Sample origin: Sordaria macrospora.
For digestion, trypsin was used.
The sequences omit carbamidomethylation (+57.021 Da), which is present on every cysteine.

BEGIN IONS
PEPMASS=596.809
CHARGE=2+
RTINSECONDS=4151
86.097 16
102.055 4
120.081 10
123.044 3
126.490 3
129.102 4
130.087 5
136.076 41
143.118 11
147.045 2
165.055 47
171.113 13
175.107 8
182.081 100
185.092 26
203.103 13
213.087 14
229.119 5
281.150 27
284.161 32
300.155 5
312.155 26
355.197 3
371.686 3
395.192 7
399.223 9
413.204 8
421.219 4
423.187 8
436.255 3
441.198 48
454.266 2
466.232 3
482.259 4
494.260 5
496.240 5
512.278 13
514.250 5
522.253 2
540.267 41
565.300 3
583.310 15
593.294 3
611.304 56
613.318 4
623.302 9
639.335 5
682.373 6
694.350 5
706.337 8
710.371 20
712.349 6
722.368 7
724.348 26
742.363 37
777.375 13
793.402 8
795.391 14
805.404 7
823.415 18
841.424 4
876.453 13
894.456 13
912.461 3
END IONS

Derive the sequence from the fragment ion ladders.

With m/z 596.809 and charge 2+, the precursor has a neutral mass of 1191.603 Da.

b series, read from the N-terminus, starting from a proton (1.007):
b2 203.103: +202.096 = possibly A + M, or T + T (order not shown)
b4 399.223: +196.120 = possibly P + V (order not shown)
b5 514.250: +115.027 = D
b6 613.318: +99.068 = V
b7 742.363: +129.045 = E
b8 841.424: +99.061 = V
b9 912.461: +71.037 = A
Between the last b ion and the whole peptide (MH+ - H2O): 262.14 = possibly V + Y (order not shown)

Reading, N- to C-terminus: (202.096 Da)(196.120 Da)DVEVA(262.14 Da) (unresolved stretches are given as masses).

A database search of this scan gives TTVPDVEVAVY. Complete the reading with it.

202.096 Da is TT, whose residues add up to 202.095.
196.120 Da is VP, whose residues add up to 196.121.
262.14 Da is VY, whose residues add up to 262.132.
Peptide mass: 1191.602 Da (calculated).

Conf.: 99%
Annotated peaks: 182.081: y1, 281.150: y2, 203.103: b2, 399.223: b4, 514.250: b5, 613.318: b6, 742.363: b7, 841.424: b8, 912.461: b9, 185.092: b2-H2O, 284.161: b3-H2O, 496.240: b5-H2O, 724.348: b7-H2O, 823.415: b8-H2O, 894.456: b9-H2O, 175.107: a2, 143.118: VA-CO internal, 171.113: VA internal, 213.087: PD internal, 229.119: VE internal, 300.155: EVA internal, 312.155: VPD internal, 413.204: TVPD internal, 441.198: PDVE internal, 540.267: PDVEV internal, 611.304: PDVEVA internal, 102.055: imm(E), 136.076: imm(Y)